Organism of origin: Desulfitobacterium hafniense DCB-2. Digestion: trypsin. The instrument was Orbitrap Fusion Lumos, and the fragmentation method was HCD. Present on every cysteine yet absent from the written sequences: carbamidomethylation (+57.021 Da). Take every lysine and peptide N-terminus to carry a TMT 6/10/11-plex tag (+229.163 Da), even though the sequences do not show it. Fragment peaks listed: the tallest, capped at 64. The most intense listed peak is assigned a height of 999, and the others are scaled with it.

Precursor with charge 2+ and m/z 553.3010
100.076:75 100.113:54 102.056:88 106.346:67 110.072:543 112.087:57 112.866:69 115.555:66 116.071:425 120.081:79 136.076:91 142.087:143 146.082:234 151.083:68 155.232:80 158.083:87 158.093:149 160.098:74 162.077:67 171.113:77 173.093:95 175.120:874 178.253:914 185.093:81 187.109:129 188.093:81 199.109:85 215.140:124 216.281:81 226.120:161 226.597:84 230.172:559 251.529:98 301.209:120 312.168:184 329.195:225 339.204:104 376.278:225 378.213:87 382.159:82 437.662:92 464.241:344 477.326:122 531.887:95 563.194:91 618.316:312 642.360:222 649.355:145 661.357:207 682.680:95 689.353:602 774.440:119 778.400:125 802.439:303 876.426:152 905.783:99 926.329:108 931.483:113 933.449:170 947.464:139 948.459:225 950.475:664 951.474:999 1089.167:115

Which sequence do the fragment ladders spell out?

Neutral precursor mass: 1104.587 Da, from m/z 553.3010 at charge 2+.

b ladder, read from the N-terminal end, beginning with a proton (1.007):
b1 301.209: +300.202 = A with the terminal +229.16
b2 464.241: +163.032 = M(+31.99)
b4 618.316: +154.075 = a gap that could be G + P
b5 689.353: +71.037 = A
b6 802.439: +113.086 = L/I
b7 931.483: +129.044 = E
Gap from the last b ion to MH+ - H2O: 156.10 = R

These steps get as far as AM[Dioxidation]{154.075}ALER, leaving the gaps open. Leu and Ile weigh the same, so both are written L.

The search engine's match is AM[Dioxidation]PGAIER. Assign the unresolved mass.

Gap 154.075 -> PG (154.074)
Calculated mass 1104.580 Da; observed 1104.587 Da.

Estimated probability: 90%
Peak labels: 102.056 imm. E; 112.087 imm. R-NH3; 158.093 y1-NH3; 175.120 y1; 226.120 int(PGA); 230.172 tag ion; 301.209 b1; 339.204 int(PGAI); 464.241 b2; 618.316 b4; 642.360 y6; 661.357 a5; 689.353 b5; 774.440 a6; 802.439 b6; 931.483 b7